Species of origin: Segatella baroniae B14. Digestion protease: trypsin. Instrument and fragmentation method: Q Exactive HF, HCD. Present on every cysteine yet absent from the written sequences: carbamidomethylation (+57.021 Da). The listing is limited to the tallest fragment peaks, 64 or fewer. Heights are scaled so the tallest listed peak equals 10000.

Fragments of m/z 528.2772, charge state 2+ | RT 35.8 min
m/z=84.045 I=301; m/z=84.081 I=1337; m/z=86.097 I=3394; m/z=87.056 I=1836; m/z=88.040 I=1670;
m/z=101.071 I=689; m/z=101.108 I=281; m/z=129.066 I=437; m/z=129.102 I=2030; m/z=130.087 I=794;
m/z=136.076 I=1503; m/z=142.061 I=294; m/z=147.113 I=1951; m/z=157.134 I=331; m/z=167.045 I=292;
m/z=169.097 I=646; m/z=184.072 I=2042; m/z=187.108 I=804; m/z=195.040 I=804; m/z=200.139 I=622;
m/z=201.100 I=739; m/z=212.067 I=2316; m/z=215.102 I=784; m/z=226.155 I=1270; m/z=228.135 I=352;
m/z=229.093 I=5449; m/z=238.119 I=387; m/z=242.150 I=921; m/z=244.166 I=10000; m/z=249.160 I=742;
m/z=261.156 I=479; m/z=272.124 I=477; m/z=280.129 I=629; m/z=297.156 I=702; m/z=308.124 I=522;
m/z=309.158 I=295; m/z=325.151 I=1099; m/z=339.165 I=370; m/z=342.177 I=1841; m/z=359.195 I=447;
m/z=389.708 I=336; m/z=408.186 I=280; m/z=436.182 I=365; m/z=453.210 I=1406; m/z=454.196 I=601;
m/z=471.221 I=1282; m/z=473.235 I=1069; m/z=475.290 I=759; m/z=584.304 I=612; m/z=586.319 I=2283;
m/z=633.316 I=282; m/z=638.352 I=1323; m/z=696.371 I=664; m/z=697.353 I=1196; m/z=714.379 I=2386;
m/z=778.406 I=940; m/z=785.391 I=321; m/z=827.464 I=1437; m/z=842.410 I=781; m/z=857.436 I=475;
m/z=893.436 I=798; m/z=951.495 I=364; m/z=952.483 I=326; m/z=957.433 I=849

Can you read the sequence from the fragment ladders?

The uncharged mass of the precursor at m/z 528.2772 (2+) is 1054.540 Da.

The y ladder begins at 19.018 (water plus a proton) and is read from the C-terminus:
y1 147.113: +128.095 = K
y2 244.166: +97.053 = P
y3 359.195: +115.029 = D
y4 473.235: +114.040 = N
y5 586.319: +113.084 = L/I
y6 714.379: +128.060 = Q
y7 827.464: +113.085 = L/I
Whole peptide (MH+) minus the last y ion: 228.08 = possibly M + P, or N + N (order not shown)

In the b series, reading runs from the N-terminus and begins at a proton (1.007):
b2 229.093: +228.086 = possibly M + P, or N + N (order not shown)
b3 342.177: +113.084 = L/I

Together the steps give <228.086>LQLNDPK, with each open stretch written as its mass. Any L could be I.

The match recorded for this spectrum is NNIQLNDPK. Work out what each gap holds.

228.086 = NN (calculated 228.086)
The peptide's calculated mass is 1054.541 Da.

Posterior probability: 99%
Peak assignments: 84.045 -> immonium Q-NH3, 84.081 -> immonium K-NH3, 86.097 -> immonium L/I, 87.056 -> a1, 88.040 -> immonium D, 101.071 -> immonium Q, 101.108 -> immonium K, 129.102 -> y1-H2O, 130.087 -> y1-NH3, 147.113 -> y1, 200.139 -> internal-NI-CO, 201.100 -> a2, 212.067 -> b2-NH3, 226.155 -> y2-H2O, 228.135 -> internal-NI, 229.093 -> b2, 242.150 -> internal-IQ, 244.166 -> y2, 325.151 -> b3-NH3, 342.177 -> b3, 359.195 -> y3, 453.210 -> b4-NH3, 471.221 -> internal-QLND, 473.235 -> y4, 586.319 -> y5, 696.371 -> y6-H2O, 714.379 -> y6, 827.464 -> y7
Likely interfering peptide: VDGM[+15.9949]YGSAIK, 2+, precursor 528.75. Ions: 215.102 -> b2, 272.124 -> b3, 475.290 -> y5, 638.352 -> y6, 785.391 -> y7, 842.410 -> y8, 957.433 -> y9